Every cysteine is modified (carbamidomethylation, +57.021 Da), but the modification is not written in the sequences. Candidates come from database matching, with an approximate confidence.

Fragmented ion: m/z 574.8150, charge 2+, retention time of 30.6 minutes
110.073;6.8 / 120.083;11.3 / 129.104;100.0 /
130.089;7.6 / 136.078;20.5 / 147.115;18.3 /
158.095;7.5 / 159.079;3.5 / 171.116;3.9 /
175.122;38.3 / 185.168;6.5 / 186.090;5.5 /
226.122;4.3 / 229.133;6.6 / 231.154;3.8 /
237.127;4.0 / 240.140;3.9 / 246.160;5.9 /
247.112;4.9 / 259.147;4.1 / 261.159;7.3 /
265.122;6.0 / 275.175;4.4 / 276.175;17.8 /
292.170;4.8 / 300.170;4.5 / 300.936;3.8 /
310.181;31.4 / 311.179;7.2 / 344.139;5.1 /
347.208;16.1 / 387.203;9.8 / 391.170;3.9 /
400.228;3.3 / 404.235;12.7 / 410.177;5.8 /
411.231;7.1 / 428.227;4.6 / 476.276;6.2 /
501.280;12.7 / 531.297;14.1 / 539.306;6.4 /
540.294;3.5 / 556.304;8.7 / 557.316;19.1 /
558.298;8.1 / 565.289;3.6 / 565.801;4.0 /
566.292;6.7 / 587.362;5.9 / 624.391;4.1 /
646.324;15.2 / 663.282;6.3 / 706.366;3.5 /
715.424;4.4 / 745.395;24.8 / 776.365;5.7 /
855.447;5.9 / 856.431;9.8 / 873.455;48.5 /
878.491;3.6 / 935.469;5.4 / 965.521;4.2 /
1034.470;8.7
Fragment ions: 120.083 immonium F; 158.095 y1-NH3; 175.122 y1; 259.147 b2-NH3; 276.175 b2; 404.235 b3; 428.227 y7-H2O^2; 501.280 y8^2; 531.297 y4; 646.324 y5; 745.395 y6; 855.447 y7-H2O; 856.431 y7-NH3; 873.455 y7
Best match: FKQVDELNR
Confidence: very high
Modifications: none | Calculated monoisotopic mass: 1147.5986 Da | Mass error: +14.7 ppm | Share of listed intensity explained: 34% | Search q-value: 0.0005 | Species: Brochothrix thermosphacta | Neutral mass: 1147.615 Da
Likely also present: ANSYQALQAGK, charge 2, m/z 575.81; its peaks: 147.115 y1; 186.090 b2; 275.175 y3; 587.362 y6; 715.424 y7; 878.491 y8; 965.521 y9

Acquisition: Enzyme used for proteolysis: trypsin. Spectra from Q Exactive HF-X, fragmentation method HCD.